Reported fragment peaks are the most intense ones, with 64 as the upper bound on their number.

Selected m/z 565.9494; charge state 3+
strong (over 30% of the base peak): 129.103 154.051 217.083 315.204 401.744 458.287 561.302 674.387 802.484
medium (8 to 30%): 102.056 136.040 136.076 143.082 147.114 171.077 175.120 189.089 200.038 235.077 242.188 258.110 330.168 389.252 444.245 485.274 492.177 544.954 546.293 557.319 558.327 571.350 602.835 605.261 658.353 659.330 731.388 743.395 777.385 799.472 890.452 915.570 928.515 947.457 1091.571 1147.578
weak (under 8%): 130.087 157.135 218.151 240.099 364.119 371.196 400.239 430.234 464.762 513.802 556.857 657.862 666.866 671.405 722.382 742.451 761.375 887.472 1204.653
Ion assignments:
| m/z | ion |
|---|---|
| 102.06 | imm. E |
| 129.10 | y1-H2O |
| 130.09 | y1-NH3 |
| 136.08 | imm. Y |
| 147.11 | y1 |
| 171.08 | b2-CH4SO |
| 218.15 | y2 |
| 235.08 | b2 |
| 240.10 | int. EGA-H2O |
| 258.11 | int. EGA |
| 315.20 | y3 |
| 364.12 | b3 |
| 371.20 | int. EQI |
| 400.24 | y8(2+) |
| 430.23 | y4 |
| 464.76 | y9(2+) |
| 492.18 | b4 |
| 546.29 | y10(2+) |
| 558.33 | y5 |
| 602.84 | y11(2+) |
| 605.26 | b5 |
| 657.86 | y12-H2O(2+) |
| 658.35 | y12-NH3(2+) |
| 666.87 | y12(2+) |
| 722.38 | y13-H2O(2+) |
| 731.39 | y13(2+) |
| 742.45 | y7 |
| 799.47 | y8 |
| 928.52 | y9 |
| 1091.57 | y10 |
| 1204.65 | y11 |
Top hit: SM[+15.9949]EQIYEGAIKDPAK (very high)
Modified residues: oxidation on M2; Calculated mass: 1694.8185 Da; Mass error: +4.6 ppm; Intensity explained: 41%; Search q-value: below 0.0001; From protein: CO-methylating acetyl-CoA synthase (DEACI_1304, A0A8S0WGF2); Measured neutral mass: 1694.826 Da; Order not shown by the fragments: S1-M2, A9-I10
Likely co-fragmented peptide: SEIKIGDTLR, charge 2, m/z 566.32; its peaks: y1 175.12, b2 217.08, b3 330.17, y3 389.25, y5 561.30, b5 571.35, y6 674.39, b7 743.40, y7 802.48, y8 915.57

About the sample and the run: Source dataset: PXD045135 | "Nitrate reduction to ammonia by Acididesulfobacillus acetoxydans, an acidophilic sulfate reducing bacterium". The sample originates from Acididesulfobacillus acetoxydans. Sample conditions: strain: DSM 29876; material: cells; medium: anoxic basal medium with glycerol and yeast extract; time: mid-exponential phase; treatment: sulfate as electron acceptor (20 mM sulfate). Proteolytic enzyme: trypsin. Recorded with HCD fragmentation (instrument: Orbitrap Exploris 480).